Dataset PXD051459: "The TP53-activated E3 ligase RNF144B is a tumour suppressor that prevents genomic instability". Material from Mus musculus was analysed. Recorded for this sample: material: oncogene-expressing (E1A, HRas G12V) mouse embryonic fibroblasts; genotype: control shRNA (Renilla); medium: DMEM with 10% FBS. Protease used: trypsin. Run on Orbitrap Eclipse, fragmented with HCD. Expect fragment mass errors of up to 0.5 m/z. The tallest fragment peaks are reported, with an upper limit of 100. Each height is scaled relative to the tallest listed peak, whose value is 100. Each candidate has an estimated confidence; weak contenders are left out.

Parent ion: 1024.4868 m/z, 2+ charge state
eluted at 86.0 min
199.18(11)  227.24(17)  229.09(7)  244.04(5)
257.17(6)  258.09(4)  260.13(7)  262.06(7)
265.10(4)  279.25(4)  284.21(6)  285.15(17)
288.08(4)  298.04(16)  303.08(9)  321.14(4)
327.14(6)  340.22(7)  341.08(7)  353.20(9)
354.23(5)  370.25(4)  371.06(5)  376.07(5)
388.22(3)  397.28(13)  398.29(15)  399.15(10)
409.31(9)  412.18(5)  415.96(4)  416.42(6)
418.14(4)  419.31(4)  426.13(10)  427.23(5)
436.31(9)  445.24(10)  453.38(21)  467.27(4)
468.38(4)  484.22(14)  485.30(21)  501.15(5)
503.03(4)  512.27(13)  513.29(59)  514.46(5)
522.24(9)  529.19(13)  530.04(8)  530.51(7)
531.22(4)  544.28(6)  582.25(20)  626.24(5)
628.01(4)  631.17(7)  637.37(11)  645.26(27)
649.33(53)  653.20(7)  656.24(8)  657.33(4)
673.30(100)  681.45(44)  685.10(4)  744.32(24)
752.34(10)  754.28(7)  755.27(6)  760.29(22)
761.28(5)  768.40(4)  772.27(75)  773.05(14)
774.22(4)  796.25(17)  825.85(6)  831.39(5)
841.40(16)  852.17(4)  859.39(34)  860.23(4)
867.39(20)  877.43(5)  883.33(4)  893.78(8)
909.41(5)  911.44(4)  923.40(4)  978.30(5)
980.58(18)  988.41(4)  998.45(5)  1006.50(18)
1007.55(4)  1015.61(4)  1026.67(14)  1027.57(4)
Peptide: LLGNMPENAQIDDDLFDK
Estimated probability: 99%
Competing matches: none found
Modified residues: none; Theoretical neutral mass: 2046.9568 Da; Explained intensity: 16%; Protein: Non-SMC condensin I complex, subunit G (Ncapg, E9PWG6); Residues: 125-142; Species: Mus musculus; Observed mass: 2046.959 Da; Order not fixed by the main ion series: E7-Q10, D17-K18
Annotated peaks:
199.18: a2
227.24: b2
262.06: y2
284.21: b3
370.25: a4
398.29: b4
409.31: y3
512.27: b5-NH3
522.24: y4
529.19: b5
626.24: b6
637.37: y5
752.34: y6
841.40: a8
867.39: y7
923.40: b9-NH3
980.58: y8